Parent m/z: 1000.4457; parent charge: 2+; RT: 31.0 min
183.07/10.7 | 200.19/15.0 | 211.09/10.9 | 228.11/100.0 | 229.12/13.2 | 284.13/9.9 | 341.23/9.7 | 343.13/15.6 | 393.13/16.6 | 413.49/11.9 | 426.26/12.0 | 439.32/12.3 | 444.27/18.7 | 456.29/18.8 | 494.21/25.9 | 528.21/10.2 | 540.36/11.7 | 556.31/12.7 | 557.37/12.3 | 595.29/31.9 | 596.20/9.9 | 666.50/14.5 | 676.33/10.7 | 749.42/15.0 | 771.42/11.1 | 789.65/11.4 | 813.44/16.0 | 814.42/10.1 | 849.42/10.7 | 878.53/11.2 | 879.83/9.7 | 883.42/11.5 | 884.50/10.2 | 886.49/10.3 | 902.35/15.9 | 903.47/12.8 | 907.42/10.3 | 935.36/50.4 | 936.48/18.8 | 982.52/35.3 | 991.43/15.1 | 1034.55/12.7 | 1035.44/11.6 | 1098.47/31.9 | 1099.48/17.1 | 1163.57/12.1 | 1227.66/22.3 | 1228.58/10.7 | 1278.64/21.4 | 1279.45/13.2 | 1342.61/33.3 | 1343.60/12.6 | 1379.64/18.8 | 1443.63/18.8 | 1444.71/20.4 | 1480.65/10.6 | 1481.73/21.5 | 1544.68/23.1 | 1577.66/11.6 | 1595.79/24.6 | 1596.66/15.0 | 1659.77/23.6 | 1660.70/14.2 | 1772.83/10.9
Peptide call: LNIDTTDEVGEM[Oxidation]ATTMDK
Match probability: 99%
Mods: oxidation on M12 | Calculated mass: 1998.8762 Da | Matched intensity: 51% | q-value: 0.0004 | Order not shown by the fragments: L1-N2, V9-E11, M12-A13, M16-K18
Fragment annotation: 393.13 = y3, 494.21 = y4, 595.29 = y5, 813.44 = y7, 1098.47 = y10, 1227.66 = y11, 1342.61 = y12, 1443.63 = y13, 1544.68 = y14, 1659.77 = y15, 1772.83 = y16, 228.11 = b2, 341.23 = b3, 456.29 = b4, 557.37 = b5, 902.35 = b8, 211.09 = b2-17, 439.32 = b4-17, 540.36 = b5-17, 200.19 = a2, 991.43 = precursor-18^2, 596.20 = y5 M+1, 814.42 = y7 M+1, 1099.48 = y10 M+1, 1228.58 = y11 M+1, 1343.60 = y12 M+1, 1444.71 = y13 M+1, 1660.70 = y15 M+1

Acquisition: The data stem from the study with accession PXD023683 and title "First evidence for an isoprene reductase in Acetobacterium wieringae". Experimental condition: organism: enrichment culture (Acetobacterium wieringae and Comamonas sp.); material: cells; medium: H2/bicarbonate minimal medium; treatment: no isoprene; time: 10 days. Proteins were subjected to digestion with trypsin. For these measurements the instrument was Orbitrap Fusion Lumos and fragmentation was done by HCD. Fragment tolerance: 0.5 m/z.